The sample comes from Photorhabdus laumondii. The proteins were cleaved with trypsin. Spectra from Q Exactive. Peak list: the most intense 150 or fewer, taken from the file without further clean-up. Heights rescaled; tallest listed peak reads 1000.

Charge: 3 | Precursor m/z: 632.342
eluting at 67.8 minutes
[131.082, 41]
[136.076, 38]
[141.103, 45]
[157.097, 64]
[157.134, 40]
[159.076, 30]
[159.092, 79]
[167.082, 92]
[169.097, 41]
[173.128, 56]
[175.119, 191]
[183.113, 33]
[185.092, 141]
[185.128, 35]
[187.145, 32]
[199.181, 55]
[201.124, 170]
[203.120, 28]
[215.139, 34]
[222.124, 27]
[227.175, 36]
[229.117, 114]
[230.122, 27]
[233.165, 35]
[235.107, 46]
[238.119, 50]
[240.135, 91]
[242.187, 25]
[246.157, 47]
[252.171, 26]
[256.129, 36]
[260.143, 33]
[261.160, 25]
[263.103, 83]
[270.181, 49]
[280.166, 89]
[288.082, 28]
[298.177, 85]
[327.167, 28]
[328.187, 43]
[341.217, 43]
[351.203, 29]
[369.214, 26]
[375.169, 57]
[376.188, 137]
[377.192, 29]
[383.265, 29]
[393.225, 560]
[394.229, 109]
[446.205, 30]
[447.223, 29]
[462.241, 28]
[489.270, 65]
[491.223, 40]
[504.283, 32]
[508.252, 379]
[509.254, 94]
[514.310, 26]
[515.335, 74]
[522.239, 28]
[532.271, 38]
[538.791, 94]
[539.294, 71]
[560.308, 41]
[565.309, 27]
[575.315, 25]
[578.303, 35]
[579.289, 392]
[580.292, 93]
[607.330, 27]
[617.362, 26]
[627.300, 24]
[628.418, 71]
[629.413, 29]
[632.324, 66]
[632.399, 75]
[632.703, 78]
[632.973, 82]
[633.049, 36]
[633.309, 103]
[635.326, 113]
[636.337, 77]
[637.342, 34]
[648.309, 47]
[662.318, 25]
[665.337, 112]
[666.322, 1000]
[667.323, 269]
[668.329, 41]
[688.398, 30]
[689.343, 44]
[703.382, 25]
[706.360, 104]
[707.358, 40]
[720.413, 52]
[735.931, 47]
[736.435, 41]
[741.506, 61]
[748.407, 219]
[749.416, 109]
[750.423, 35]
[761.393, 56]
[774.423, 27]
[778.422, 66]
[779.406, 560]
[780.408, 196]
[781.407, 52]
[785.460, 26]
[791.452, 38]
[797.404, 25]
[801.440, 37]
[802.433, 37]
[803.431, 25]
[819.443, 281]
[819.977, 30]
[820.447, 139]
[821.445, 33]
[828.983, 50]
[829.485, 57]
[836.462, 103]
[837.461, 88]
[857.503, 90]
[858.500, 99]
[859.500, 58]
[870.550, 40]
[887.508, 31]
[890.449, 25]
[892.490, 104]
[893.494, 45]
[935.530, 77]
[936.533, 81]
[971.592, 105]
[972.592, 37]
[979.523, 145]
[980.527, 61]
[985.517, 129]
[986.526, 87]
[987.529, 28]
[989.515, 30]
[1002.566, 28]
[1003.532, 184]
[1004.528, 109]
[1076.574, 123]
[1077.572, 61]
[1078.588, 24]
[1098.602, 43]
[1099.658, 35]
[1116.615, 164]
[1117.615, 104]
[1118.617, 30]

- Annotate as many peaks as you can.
  175.119 (y1 +R), 246.157 (y2 +A), 393.225 (y3 +F), 508.252 (y4 +N[+0.9840]), 579.289 (y5 +A), 666.322 (y6 +S), 779.406 (y7 +L), 892.490 (y8 +I), 979.523 (y9 +S), 1076.574 (y10 +P), 538.791 (y10++), 260.143 (b2 +MK), 375.169 (b3 +D), 522.239 (b4 +F), 635.326 (b5 +L), 748.407 (b6 +I), 819.443 (b7 +A), 1003.532 (b9 +PS), 1116.615 (b10 +I), 491.223 (y4-NH3), 648.309 (y6-H2O), 761.393 (y7-H2O), 565.309 (y11-H2O++), 801.440 (b7-H2O), 985.517 (b9-H2O), 1098.602 (b10-H2O), 607.330 (a5), 720.413 (a6), 791.452 (a7), 131.082 (SA-CO internal), 141.103 (AP-CO internal), 157.097 (PS-CO internal), 157.134 (IA-CO internal), 159.076 (SA internal), 167.082 (PS-H2O internal), 169.097 (AP internal), 173.128 (SI-CO internal), 183.113 (SI-H2O internal), 185.092 (PS internal), 185.128 (IA internal), 199.181 (LI-CO internal), 201.124 (SI internal), 227.175 (LI internal), 233.165 (FL-CO internal), 235.107 (DF-CO internal), 238.119 (APS-H2O internal), 256.129 (APS internal), 261.160 (FL internal), 263.103 (DF internal), 280.166 (PSI-H2O internal), 298.177 (PSI internal), 369.214 (IAPS internal), 376.188 (DFL internal), 489.270 (DFLI internal), 504.283 (KDFL internal), 377.192 (DFL internal isotope), 394.229 (y3 isotope), 509.254 (y4 isotope), 539.294 (y10++ isotope), 580.292 (y5 isotope), 636.337 (b5 isotope), 637.342 (b5 2nd isotope), 667.323 (y6 isotope), 668.329 (y6 2nd isotope), 749.416 (b6 isotope), 750.423 (b6 2nd isotope), 780.408 (y7 isotope), 781.407 (y7 2nd isotope), 802.433 (b7-H2O isotope), 803.431 (b7-H2O 2nd isotope), 820.447 (b7 isotope), 821.445 (b7 2nd isotope), 893.494 (y8 isotope), 980.527 (y9 isotope), 986.526 (b9-H2O isotope), 987.529 (b9-H2O 2nd isotope), 1004.528 (b9 isotope), 1077.572 (y10 isotope), 1078.588 (y10 2nd isotope), 1117.615 (b10 isotope), 1118.617 (b10 2nd isotope)

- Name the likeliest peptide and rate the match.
  MKDFLIAPSILSAN[+0.9840]FAR, probability 99%

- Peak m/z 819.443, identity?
  m/z 819.443 is labelled b7, which refers to the first 7 residues (MKDFLIA), charge 1+.